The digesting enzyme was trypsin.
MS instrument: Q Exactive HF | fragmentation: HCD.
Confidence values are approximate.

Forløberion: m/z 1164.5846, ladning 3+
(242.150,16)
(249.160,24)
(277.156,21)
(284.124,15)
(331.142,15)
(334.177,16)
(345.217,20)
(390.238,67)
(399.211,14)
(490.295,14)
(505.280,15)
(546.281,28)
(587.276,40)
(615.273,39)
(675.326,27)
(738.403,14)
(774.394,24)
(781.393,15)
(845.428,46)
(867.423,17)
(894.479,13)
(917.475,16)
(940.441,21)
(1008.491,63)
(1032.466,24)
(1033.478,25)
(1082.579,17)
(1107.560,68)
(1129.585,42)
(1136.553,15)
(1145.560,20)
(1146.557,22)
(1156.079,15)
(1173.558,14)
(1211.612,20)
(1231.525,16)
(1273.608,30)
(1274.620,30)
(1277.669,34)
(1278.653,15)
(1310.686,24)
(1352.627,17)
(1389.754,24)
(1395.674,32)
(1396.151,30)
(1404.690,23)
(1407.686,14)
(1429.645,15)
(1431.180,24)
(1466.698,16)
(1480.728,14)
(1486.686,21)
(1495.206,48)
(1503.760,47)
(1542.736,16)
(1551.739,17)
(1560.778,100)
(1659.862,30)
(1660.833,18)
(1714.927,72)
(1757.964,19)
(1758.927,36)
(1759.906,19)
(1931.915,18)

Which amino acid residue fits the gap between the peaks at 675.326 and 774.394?
The spacing comes out at 99.068. That corresponds to valine (V), residue mass 99.068.

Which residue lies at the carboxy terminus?
Arginine, i.e. R.

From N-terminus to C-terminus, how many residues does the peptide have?
The peptide has 33 residues.

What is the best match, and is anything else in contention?
LLYLGAASGTTVSHC[Carbamidomethyl]SDVVGPEGIVYAVEFSHR, 98%

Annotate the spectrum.
mz,ion
242.150,internal LGA
249.160,internal LY-CO
277.156,internal LY
284.124,internal GPE
334.177,internal YLG
390.238,b3
399.211,y3
546.281,y4
675.326,y5
774.394,y6
845.428,y7
867.423,b17^2+
1008.491,y8
1107.560,y9
1136.553,b23^2+
1277.669,y11
1395.674,y26^2+
1431.180,y27^2+
1466.698,y28^2+
1486.686,y29-NH3^2+
1495.206,y29^2+
1503.760,y13
1542.736,y30-H2O^2+
1551.739,y30^2+
1560.778,y14
1659.862,y15
1758.927,y16

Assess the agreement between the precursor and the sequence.
From the calculated m/z, 1164.5803, an error of +3.7 ppm follows.

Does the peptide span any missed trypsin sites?
There are none.